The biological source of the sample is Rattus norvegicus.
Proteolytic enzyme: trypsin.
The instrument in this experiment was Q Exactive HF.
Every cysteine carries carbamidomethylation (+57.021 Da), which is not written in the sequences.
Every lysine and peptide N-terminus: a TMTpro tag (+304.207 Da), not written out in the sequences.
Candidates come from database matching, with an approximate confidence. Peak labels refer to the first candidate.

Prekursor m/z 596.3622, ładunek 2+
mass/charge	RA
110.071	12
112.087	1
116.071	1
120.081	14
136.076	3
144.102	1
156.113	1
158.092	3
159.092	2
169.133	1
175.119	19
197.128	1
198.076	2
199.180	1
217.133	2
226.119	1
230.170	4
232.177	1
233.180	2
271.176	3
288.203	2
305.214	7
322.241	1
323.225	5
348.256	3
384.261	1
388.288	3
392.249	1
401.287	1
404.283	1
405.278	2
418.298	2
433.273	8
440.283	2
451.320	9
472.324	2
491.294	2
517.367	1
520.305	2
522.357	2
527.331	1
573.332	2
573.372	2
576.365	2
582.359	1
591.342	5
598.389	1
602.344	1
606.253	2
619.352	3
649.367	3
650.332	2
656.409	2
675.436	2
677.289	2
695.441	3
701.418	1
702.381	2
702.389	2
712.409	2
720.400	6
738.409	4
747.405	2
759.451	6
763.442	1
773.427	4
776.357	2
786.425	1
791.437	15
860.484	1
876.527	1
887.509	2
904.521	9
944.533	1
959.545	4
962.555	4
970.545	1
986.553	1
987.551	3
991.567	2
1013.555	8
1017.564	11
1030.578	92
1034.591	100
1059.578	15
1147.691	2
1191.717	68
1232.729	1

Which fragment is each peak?
y1 +R = 175.119; y2 +I = 288.203; y3 +L = 401.287; y4 +A = 472.324; y5 +T = 573.372; y6 +W = 759.451; b1 +Q = 433.273; b2 +W = 619.352; b3 +T = 720.400; b4 +A = 791.437; b5 +L = 904.521; y1-NH3 = 158.092; y2-NH3 = 271.176; y3-NH3 = 384.261; b3-H2O = 702.389; b4-H2O = 773.427; a1 = 405.278; a4 = 763.442; a5 = 876.527; parent = 1191.717; imm R-NH3 = 112.087; imm W = 159.092; tag ion = 305.214

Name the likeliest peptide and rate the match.
QWTALIR, probability 99%

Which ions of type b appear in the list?
b1, b2, b3, b4 and b5.

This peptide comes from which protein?
HEAT repeat containing 5B (Heatr5b, A0ABK0LGW6), residues 1837 to 1843.